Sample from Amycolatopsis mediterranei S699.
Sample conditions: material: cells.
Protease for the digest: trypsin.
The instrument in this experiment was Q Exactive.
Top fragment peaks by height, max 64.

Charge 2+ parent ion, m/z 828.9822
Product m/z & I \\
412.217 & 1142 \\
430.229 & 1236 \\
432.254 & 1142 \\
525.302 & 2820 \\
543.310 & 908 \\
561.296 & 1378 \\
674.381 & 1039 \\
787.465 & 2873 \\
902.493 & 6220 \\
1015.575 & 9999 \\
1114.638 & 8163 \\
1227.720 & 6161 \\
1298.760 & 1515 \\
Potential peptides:
1. VGTTALVLDLIESGIR - confident
Modified residues: none
Formula: C73H129N19O24
Precursor error: +2.4 ppm
Matched intensity: 100%
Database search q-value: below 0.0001
Protein: Proteasome component (RAM_24920, A0A9R0NZG7)
Protein positions: 259-274
Observed mass: 1655.950 Da
Residues the ladder does not order: V1-T4, S13-R16
What each peak is:
1015.575  y9
1114.638  y10
902.493  y8
1227.720  y11
787.465  y7
525.302  b6-H2O
1298.760  y12
561.296  y5
430.229  b5
412.217  b5-H2O
432.254  y4
674.381  y6
543.310  b6